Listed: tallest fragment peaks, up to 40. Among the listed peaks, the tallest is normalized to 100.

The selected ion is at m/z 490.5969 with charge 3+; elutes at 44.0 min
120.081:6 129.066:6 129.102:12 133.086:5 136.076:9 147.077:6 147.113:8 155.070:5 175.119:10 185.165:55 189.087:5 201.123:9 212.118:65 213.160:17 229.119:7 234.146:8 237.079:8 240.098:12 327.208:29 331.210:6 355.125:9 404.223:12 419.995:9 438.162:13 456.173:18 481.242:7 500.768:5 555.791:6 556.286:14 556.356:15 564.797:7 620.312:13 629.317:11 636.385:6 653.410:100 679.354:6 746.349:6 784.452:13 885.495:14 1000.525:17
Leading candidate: IVEQDTMPPKGVR
Certainty: almost certain, 99%
Modifications: none
Chemical formula: C63H108N18O20S
Explained intensity: 60%
Cleavages seen: 9 of 12
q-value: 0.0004
Observed mass: 1468.769 Da
What each peak is:
120.081 6 none
129.066 6 none
129.102 12 none
133.086 5 none
136.076 9 none
147.077 6 none
147.113 8 none
155.070 5 none
175.119 10 y1
185.165 55 a2
189.087 5 none
201.123 9 VE-CO internal
212.118 65 none
213.160 17 b2
229.119 7 VE internal
234.146 8 none
237.079 8 none
240.098 12 none
327.208 29 y6++
331.210 6 y3
355.125 9 none
404.223 12 none
419.995 9 none
438.162 13 none
456.173 18 none
481.242 7 none
500.768 5 y9++
555.791 6 y10-H2O++
556.286 14 y10-NH3++
556.356 15 y5
564.797 7 y10++
620.312 13 y11-H2O++
629.317 11 y11++
636.385 6 y6-NH3
653.410 100 y6
679.354 6 none
746.349 6 none
784.452 13 y7
885.495 14 y8
1000.525 17 y9

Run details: The sample originates from Homo sapiens. Proteins were proteolysed with trypsin. The measurements used Q Exactive as the mass spectrometer and HCD for fragmentation.